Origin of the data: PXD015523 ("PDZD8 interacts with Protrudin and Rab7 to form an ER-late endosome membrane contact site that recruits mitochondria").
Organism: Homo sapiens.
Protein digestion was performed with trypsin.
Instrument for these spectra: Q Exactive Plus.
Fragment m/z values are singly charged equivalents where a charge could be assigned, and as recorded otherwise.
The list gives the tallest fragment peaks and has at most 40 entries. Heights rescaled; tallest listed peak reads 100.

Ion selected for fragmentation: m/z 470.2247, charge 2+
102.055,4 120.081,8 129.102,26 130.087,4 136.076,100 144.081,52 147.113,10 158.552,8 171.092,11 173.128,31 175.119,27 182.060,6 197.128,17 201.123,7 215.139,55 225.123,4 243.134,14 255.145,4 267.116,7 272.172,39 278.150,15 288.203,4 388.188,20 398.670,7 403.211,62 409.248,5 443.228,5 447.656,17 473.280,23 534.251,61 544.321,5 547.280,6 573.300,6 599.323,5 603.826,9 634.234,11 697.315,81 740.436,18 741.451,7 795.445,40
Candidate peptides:
  ELYMMPR, high, 99%
Precursor mass error: -0.6 ppm | Bonds covered: 5 of 6 | Source protein: Surfeit locus protein 1 (SURF1, Q15526) | Position in protein: 131-137 | Observed mass: 938.435 Da | Stretches of unproven order: E1-L2
Ions assigned:
102.055,4(a1) 120.081,8(none) 129.102,26(none) 130.087,4(none) 136.076,100(imm Y) 144.081,52(none) 147.113,10(none) 158.552,8(none) 171.092,11(none) 173.128,31(none) 175.119,27(y1) 182.060,6(none) 197.128,17(none) 201.123,7(none) 215.139,55(a2) 225.123,4(b2-H2O) 243.134,14(b2) 255.145,4(y2-NH3) 267.116,7(none) 272.172,39(y2) 278.150,15(none) 288.203,4(none) 388.188,20(b3-H2O) 398.670,7(none) 403.211,62(y3) 409.248,5(none) 443.228,5(none) 447.656,17(none) 473.280,23(none) 534.251,61(y4) 544.321,5(none) 547.280,6(none) 573.300,6(none) 599.323,5(none) 603.826,9(none) 634.234,11(none) 697.315,81(y5) 740.436,18(none) 741.451,7(none) 795.445,40(none)